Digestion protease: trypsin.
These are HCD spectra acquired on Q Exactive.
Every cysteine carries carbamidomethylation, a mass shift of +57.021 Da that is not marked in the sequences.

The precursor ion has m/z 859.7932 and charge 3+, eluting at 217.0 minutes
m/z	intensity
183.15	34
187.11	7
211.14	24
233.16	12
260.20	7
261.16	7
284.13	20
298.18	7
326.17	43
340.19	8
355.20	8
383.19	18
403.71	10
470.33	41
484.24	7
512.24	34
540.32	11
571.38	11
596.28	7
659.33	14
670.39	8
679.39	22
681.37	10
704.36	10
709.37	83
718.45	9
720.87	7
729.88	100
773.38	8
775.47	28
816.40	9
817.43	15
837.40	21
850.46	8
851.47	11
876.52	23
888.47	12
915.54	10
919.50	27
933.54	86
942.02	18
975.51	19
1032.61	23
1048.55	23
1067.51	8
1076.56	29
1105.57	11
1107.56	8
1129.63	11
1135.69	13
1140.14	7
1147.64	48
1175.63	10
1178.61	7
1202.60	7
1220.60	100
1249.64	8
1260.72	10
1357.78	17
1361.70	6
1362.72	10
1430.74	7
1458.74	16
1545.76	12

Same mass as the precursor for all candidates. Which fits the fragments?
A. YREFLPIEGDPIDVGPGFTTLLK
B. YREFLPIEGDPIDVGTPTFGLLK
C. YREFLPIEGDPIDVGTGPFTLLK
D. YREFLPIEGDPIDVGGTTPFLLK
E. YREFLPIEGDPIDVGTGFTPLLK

E, YREFLPIEGDPIDVGTGFTPLLK.

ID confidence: high
Peak annotations: 1220.60 -> b10+; 933.54 -> y9+; 709.37 -> b5+; 1147.64 -> y11+; 326.17 -> internal-DPI; 470.33 -> y4+; 512.24 -> internal-PIEGD; 183.15 -> internal-LP-CO; 775.47 -> y7+; 919.50 -> b7+; 211.14 -> internal-LP; 1048.55 -> b8+; 1032.61 -> y10+; 876.52 -> y8+; 679.39 -> y13++; 383.19 -> internal-GDPI; 1357.78 -> y13+; 659.33 -> b11++; 1545.76 -> b13+; 233.16 -> internal-FL-CO; 571.38 -> y5+; 1129.63 -> y11-H2O+; 1105.57 -> b9+; 403.71 -> b6++; 1260.72 -> y12+; 681.37 -> a5+; 915.54 -> y9-H2O+; 718.45 -> y6+; 340.19 -> internal-PIE; 773.38 -> b13++; 670.39 -> y13-H2O++; 260.20 -> y2+; 1430.74 -> b12+; 596.28 -> b4+; 261.16 -> internal-FL